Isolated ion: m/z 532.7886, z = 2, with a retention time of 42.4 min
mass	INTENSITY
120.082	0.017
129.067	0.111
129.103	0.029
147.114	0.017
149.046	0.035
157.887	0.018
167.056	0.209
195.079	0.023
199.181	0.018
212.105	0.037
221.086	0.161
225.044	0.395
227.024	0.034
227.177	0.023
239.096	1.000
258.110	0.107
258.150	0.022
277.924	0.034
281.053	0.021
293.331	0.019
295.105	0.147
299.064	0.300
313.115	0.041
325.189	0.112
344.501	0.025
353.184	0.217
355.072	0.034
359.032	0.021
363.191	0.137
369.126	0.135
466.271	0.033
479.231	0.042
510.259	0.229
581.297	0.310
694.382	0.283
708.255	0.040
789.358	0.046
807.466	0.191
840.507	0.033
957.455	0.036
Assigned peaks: 581.297 (y5) | 694.382 (y6) | 510.259 (y4) | 353.184 (b3-H2O) | 807.466 (y7) | 363.191 (y3) | 258.110 (b2) | 466.271 (b4-H2O) | 129.103 (y1-H2O) | 120.082 (F immonium) | 147.114 (y1)
Candidate: EQILAFSQ[+0.9840]K 98%
Mods: deamidation on Q8
Elemental formula: C48H77N11O16
Calculated monoisotopic mass: 1063.5550 Da
Cleavages seen: 6 of 8
From protein: Carbonic anhydrase 4 (CA4, P22748)
Location: 247-255
Measured neutral mass: 1063.563 Da
Stretches of unproven order: E1-Q2, S7-Q8

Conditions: Source species: Homo sapiens. Protein cleavage by trypsin. Frag. method: HCD.